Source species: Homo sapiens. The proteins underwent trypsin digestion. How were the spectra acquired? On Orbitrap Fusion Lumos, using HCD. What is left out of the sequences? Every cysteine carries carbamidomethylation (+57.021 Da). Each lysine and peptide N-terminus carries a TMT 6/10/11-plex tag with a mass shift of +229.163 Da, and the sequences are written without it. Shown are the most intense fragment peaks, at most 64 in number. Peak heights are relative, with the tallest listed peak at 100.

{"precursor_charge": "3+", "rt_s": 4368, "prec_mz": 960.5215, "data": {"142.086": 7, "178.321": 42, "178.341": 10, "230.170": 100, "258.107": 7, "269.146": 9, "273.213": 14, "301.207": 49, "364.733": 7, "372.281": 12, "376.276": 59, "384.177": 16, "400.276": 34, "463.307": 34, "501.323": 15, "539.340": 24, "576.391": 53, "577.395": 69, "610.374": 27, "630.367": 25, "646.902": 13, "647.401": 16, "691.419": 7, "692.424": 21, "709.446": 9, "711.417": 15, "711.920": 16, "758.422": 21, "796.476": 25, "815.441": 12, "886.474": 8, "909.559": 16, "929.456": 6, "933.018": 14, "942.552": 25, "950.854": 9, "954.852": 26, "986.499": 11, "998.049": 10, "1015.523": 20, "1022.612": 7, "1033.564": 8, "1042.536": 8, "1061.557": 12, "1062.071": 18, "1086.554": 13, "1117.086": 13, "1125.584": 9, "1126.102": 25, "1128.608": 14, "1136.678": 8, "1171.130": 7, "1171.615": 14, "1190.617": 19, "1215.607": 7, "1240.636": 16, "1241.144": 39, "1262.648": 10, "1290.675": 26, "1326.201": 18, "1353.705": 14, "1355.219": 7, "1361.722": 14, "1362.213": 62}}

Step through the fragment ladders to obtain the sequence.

The 3+ precursor at m/z 960.5215 corresponds to a neutral mass of 2878.543 Da.

We read the y series from the C-terminus, starting from water plus a proton (19.018):
y1 376.276: +357.258 = K(+229.16)
y2 539.340: +163.064 = Y
y3 610.374: +71.034 = A
y4 709.446: +99.072 = V
y5 796.476: +87.030 = S
y6 909.559: +113.083 = L/I
y8 1136.678: +227.119 = tentatively A + R, or L/I + N, or Q + V, order unknown
The gap from the last y ion to the whole peptide (MH+) is 1742.87, which corresponds to an unread stretch

Reading the b ions from the N-terminus, with a proton (1.007) as the start:
b1 301.207: +300.200 = A with the terminal +229.16
b2 400.276: +99.069 = V
b3 501.323: +101.047 = T
b4 630.367: +129.044 = E
b5 758.422: +128.055 = Q
b6 815.441: +57.019 = G
b7 886.474: +71.033 = A
b8 1015.523: +129.049 = E
b9 1128.608: +113.085 = L/I

Joining the ladders at b 1128.608 and y 1136.678: 615.27 = an unread stretch

These singly charged ions give only part of the sequence: AVTEQGAEL[615.27 Da][227.119 Da]LSVAYK. Any L could be I.

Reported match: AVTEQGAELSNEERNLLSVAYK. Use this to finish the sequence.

615.27 Da is SNEER, whose residues add up to 615.261.
227.119 Da is NL, whose residues add up to 227.127.
The whole peptide comes to 2878.544 Da, against 2878.543 measured.

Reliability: 99%
Identified fragments:
376.276  y1
539.340  y2
610.374  y3
709.446  y4
796.476  y5
909.559  y6
1136.678  y8
646.902  y9++
711.417  y10++
933.018  y14++
1061.557  y17++
1125.584  y18++
1240.636  y20++
301.207  b1
400.276  b2
501.323  b3
630.367  b4
758.422  b5
815.441  b6
886.474  b7
1015.523  b8
1128.608  b9
929.456  b15++
1042.536  b17++
1171.130  b20++
692.424  y4-NH3
1117.086  y18-NH3++
273.213  a1
372.281  a2
954.852  prec-NH3+++
258.107  internal-EQ
230.170  whole tag
647.401  y9++ iso1
711.920  y10++ iso1
1241.144  y20++ iso1